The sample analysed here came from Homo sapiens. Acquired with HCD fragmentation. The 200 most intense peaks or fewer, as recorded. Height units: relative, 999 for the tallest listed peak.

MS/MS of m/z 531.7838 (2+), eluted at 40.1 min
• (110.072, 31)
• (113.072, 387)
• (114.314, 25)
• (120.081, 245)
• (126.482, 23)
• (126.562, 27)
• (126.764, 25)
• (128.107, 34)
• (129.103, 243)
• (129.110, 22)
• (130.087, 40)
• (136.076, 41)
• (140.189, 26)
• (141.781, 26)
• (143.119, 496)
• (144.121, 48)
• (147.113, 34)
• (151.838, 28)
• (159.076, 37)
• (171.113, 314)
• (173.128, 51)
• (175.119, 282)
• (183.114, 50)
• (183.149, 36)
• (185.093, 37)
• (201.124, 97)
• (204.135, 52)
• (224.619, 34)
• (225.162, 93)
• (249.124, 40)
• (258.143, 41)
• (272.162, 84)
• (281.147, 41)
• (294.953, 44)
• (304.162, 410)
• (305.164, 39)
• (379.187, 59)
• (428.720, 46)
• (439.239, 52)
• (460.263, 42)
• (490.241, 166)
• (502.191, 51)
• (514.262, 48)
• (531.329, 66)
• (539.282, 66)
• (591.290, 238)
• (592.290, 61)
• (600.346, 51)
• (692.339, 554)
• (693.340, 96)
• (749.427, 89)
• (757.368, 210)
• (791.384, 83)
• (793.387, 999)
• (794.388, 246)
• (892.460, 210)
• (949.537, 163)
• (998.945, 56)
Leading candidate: GLVTTTWER
Est. probability: 99%
Next best: none
Modified residues: none
Chemical formula: C47H75N13O15
Monoisotopic mass: 1061.5506 Da
From protein: DCC-interacting protein 13-beta (APPL2, Q8NEU8)
Species: Homo sapiens
Order not shown by the fragments: G1-L2
Interpreted peaks: 143.119 a2, 144.121 a2 iso1, 171.113 b2, 173.128 int VT-CO, 175.119 y1, 183.114 int VT-H2O, 201.124 int VT, 304.162 y2, 305.164 y2 iso1, 490.241 y3, 591.290 y4, 592.290 y4 iso1, 692.339 y5, 693.340 y5 iso1, 793.387 y6, 794.388 y6 iso1, 892.460 y7